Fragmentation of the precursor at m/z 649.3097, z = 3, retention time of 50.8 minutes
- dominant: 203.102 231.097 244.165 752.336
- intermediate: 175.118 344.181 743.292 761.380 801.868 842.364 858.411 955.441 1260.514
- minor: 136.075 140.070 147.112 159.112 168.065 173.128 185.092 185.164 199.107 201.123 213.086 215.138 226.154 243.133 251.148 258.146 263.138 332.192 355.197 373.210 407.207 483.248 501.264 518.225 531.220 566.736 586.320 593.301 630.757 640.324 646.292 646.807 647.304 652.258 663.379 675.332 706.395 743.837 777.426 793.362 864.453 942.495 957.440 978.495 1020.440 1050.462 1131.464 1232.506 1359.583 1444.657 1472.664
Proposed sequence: TEIVPDRDGSDPYQEPK (99%)
Mods: none; Chemical formula: C83H128N22O32; Precursor mass error: +0.4 ppm; Bond coverage: 9 of 16; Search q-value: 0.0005; Neutral mass: 1944.907 Da
Assigned peaks: 136.08 (imm(Y)), 147.11 (y1), 203.10 (a2), 213.09 (b2-H2O), 215.14 (int. EI-CO), 226.15 (y2-H2O), 231.10 (b2), 243.13 (int. EI), 244.17 (y2), 344.18 (b3), 355.20 (y3-H2O), 373.21 (y3), 501.26 (y4), 518.23 (int. PYQE), 646.29 (y11++), 647.30 (y5-NH3), 752.34 (y13++), 761.38 (y6), 793.36 (y14-NH3++), 801.87 (y14++), 858.41 (y15++)

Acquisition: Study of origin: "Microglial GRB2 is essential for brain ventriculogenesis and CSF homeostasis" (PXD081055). The sample was obtained from Mus musculus. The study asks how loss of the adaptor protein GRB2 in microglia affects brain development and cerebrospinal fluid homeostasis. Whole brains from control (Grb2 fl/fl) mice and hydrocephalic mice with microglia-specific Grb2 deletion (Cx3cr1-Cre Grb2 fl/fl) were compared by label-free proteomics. The sample: material: whole brain; genotype: wild type (Grb2 fl/fl control). Proteins were cut into peptides with trypsin. Spectra from Q Exactive Plus, fragmentation method HCD.